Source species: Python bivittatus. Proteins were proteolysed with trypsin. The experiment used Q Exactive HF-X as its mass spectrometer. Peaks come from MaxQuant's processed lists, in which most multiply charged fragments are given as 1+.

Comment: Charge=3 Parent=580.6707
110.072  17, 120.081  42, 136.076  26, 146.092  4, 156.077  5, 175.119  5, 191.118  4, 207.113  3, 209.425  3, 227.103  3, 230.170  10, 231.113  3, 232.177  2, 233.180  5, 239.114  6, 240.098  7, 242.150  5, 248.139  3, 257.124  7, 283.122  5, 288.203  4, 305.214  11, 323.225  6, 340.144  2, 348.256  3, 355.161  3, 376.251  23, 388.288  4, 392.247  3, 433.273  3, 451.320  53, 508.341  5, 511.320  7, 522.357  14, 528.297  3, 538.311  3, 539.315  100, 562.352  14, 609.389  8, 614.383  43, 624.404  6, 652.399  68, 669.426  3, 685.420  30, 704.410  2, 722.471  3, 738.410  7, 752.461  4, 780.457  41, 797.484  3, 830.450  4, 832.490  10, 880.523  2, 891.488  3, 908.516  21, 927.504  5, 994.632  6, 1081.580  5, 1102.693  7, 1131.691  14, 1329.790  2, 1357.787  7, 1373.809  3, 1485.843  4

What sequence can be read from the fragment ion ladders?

Charge 3+ and m/z 580.6707 put the neutral mass of the precursor at 1738.990 Da.

y ladder, read from the C-terminal end, beginning with water plus a proton (19.018):
y1 451.320: +432.302 = K(+304.21)
y2 614.383: +163.063 = Y
y3 685.420: +71.037 = A
y4 832.490: +147.070 = F
Beyond the last y ion, up to the whole peptide (MH+): 907.51 = an unread stretch

Start at 1.007 (a proton) and follow the b series from the N-terminus:
b1 376.251: +375.244 = A with the terminal +304.21
b2 539.315: +163.064 = Y
b3 652.399: +113.084 = L/I
b4 780.457: +128.058 = Q
b5 908.516: +128.059 = Q

Assigned peptide [+304.2071]-AYIQQFAYK[+304.2071], theoretical mass 1738.990 Da. The mass differences alone cannot distinguish L from I.

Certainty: 0.99
Assignments: b2 (539.315), b3 (652.399), y1 (451.320), y2 (614.383), F immonium (120.081), b4 (780.457), y3 (685.420), Y immonium (136.076), b1 (376.251), b5 (908.516), cleaved tag (305.214), y4 (832.490), a2 (511.320), QQ internal (257.124), a3 (624.404), IQ internal (242.150), a4 (752.461), a1 (348.256), b5-NH3 (891.488), a5 (880.523)